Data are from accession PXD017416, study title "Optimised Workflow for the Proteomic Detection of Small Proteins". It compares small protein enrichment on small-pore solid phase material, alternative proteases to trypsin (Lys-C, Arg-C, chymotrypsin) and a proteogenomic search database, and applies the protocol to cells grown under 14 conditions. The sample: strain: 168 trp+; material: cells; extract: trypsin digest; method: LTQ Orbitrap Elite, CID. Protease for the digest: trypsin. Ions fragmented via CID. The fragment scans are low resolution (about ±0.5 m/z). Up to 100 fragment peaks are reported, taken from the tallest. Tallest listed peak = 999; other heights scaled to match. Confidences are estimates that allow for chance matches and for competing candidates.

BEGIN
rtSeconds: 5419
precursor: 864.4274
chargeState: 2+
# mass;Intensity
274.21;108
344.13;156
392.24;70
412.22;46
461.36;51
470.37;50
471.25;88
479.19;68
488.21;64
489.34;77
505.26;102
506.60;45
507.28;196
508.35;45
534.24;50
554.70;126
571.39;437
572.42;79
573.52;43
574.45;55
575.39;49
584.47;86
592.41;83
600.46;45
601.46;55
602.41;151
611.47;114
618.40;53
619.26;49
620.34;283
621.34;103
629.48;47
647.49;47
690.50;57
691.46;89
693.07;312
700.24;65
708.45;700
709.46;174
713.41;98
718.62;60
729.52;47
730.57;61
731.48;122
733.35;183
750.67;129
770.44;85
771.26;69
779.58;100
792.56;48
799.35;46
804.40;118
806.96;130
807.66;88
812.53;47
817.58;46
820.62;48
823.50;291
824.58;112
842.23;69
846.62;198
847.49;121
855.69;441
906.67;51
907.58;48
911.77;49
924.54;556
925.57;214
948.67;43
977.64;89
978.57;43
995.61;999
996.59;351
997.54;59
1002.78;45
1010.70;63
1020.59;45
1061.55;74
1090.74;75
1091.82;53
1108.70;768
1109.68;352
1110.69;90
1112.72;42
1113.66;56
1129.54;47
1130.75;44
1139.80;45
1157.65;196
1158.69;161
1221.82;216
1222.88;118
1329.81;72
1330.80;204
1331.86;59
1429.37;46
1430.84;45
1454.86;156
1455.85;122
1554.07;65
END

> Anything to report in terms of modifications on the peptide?
No, none to report.

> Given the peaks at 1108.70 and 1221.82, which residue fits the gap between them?
Delta = 113.12; match: leucine or isoleucine (L/I) (residue mass 113.08).

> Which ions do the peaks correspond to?
y2 = 274.21, y5 = 571.39, y6 = 708.45, y7 = 823.50, y8 = 924.54, y9 = 995.61, y10 = 1108.70, y11 = 1221.82, y11²⁺ = 611.47, y12²⁺ = 693.07, y13²⁺ = 750.67, y14²⁺ = 806.96, b3 = 344.13, b4 = 507.28, b5 = 620.34, b6 = 733.35, b7 = 804.40, b9 = 1020.59, b10 = 1157.65, b13 = 1454.86, y6-H2O = 690.50, y6-NH3 = 691.46, y9-H2O = 977.64, y10-H2O = 1090.74, a4 = 479.19, a5 = 592.41, b5-H2O or y11-H2O²⁺ = 602.41, precursor-H2O²⁺ = 855.69, b4+i = 508.35, y5+i = 572.42, b5+i = 621.34, y6+i = 709.46, y7+i = 824.58, y8+i = 925.57, y9+i = 996.59, y10-H2O+i = 1091.82, y10+i = 1109.68, b10+i = 1158.69, y11+i = 1222.88, b13+i = 1455.85

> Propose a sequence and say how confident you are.
DLDYIIATDHPAEVR, 90%

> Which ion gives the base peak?
For m/z 995.61, the assignment is y9: the last 9 residues (ATDHPAEVR), charge 1+.

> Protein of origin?
DNA polymerase/3'-5' exonuclease PolX (polX, P94544), residues 193 to 207.